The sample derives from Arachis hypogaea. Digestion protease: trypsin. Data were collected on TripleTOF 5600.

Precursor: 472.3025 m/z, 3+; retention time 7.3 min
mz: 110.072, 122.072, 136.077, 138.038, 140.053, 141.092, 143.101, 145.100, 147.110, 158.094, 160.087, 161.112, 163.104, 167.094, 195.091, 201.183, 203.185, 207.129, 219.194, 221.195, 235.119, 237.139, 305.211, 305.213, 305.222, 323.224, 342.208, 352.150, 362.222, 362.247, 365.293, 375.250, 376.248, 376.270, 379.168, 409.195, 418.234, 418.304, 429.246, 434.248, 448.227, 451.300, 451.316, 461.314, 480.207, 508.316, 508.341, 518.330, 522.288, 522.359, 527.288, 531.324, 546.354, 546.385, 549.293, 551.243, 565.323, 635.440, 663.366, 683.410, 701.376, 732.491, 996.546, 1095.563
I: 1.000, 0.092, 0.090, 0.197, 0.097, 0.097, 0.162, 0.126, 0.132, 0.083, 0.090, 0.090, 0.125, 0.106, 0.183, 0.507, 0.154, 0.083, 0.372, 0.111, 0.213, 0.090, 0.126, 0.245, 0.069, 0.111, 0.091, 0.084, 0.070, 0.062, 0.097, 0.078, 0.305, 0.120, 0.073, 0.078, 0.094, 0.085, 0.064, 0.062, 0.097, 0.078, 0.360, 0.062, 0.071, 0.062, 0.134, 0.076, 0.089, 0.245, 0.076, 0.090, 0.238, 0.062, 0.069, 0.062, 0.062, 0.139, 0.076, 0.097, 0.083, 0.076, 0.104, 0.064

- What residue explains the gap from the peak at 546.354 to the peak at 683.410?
  Difference 137.056, in line with histidine (H) (residue mass 137.059).

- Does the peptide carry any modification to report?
  Affirmative: an iTRAQ 8-plex tag on the N-terminus and an iTRAQ 8-plex tag on K8.

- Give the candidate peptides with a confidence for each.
  [+304.2054]-AIGHPLAK[+304.2054]
Assignment confidence: secure, 99%

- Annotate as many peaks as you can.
  110.07,imm. H
305.21,cleaved tag
342.21,b4++
376.25,b1
451.32,y1
522.36,y2
546.35,b3
635.44,y3
683.41,b4
732.49,y4